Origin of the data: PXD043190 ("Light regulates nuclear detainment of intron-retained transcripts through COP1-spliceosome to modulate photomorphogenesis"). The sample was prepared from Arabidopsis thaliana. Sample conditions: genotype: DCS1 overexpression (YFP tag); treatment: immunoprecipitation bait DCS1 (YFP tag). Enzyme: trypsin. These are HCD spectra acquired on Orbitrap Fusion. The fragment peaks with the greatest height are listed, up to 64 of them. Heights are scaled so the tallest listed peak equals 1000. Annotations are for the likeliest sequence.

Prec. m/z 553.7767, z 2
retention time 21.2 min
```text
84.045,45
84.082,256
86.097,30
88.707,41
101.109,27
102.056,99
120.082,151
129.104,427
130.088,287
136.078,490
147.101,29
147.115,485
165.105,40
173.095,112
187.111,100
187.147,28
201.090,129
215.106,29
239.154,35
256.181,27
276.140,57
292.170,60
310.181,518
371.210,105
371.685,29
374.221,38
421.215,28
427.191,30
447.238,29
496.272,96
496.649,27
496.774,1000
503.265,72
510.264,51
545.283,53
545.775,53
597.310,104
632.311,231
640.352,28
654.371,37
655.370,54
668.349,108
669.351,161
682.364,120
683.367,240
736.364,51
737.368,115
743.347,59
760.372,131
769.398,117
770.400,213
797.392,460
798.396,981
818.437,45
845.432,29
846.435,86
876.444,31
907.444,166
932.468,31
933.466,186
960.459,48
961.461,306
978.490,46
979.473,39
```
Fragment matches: 310.181: y(2) | 136.078: immonium Y | 147.115: y(1) | 797.392: b(7) | 129.104: y(1)-H2O | 130.088: y(1)-NH3 | 84.082: immonium K-NH3 | 769.398: a(7) | 668.349: b(6) | 371.210: b(3) | 597.310: b(5) | 187.111: a(2) | 102.056: immonium E | 496.272: y(8)^2+ | 292.170: y(2)-H2O | 510.264: y(4) | 736.364: y(6) | 960.459: b(8) | 84.045: immonium E-H2O | 932.468: a(8) | 427.191: internal PEAE | 215.106: b(2) | 421.215: y(3)-H2O | 640.352: a(6) | 101.109: immonium K
Proposed peptides:
  DVRPEAEYK - 99%
Theoretical neutral mass: 1105.5404 Da; Precursor mass error: -1.4 ppm; Intensity explained: 44%; Cleavages seen: 7 of 8; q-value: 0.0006; Source protein: Rhodanese-like domain-containing protein 14, chloroplastic (At4g27700, Q94A65); Measured neutral mass: 1105.539 Da; Cleavage: one end was not made by the enzyme; Order taken from the database: P4-E5